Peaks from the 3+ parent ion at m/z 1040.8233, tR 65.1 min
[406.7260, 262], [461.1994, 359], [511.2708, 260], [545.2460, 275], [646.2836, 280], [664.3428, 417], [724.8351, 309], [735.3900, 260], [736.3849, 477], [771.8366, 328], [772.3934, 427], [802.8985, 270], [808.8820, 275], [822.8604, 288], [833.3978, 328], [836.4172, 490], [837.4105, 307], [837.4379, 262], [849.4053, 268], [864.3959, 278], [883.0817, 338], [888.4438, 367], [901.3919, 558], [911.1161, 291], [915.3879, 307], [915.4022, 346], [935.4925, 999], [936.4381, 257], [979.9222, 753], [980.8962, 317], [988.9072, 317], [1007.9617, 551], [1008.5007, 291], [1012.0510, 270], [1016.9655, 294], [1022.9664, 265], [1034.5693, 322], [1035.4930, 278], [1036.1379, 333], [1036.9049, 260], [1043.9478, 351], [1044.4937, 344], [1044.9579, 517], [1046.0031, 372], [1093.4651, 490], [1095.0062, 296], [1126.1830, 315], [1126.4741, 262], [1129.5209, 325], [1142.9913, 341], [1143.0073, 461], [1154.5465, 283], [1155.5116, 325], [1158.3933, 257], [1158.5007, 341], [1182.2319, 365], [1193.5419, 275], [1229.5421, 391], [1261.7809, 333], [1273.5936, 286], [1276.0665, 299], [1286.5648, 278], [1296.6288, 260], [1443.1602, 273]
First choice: HVC[Carbamidomethyl]LGFVHNFSEDTGEEQVVTADFINR - 90%
Elemental formula: C136H202N38O45S; Calculated mass: 3119.4407 Da; Error: +2.4 ppm; Protein: Pyruvate dehydrogenase phosphatase regulatory subunit, mitochondrial (PDPR, Q8NCN5); Protein positions: 811-837; Taxon: Homo sapiens; Precursor neutral mass: 3119.448 Da
Fragment assignments: y(5) (664.34) | y(6) +A (735.39) | y(7) +T (836.42) | y(8) +V (935.49) | y(9) +V (1034.57) | y(20)²⁺ (1154.55) | b(13)²⁺ (771.84) | b(16)²⁺ +TGE (915.40) | b(17)²⁺ +E (979.92) | b(18)²⁺ +Q (1043.95) | b(19)²⁺ +V (1093.47) | b(20)²⁺ +V (1143.01) | b(21)²⁺ +T (1193.54) | b(23)²⁺ +AD (1286.56)

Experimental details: Species sampled: Homo sapiens. The sample: material: esophagogastric junction tissue. Proteins were digested with trypsin. The instrument in this experiment was autoflex.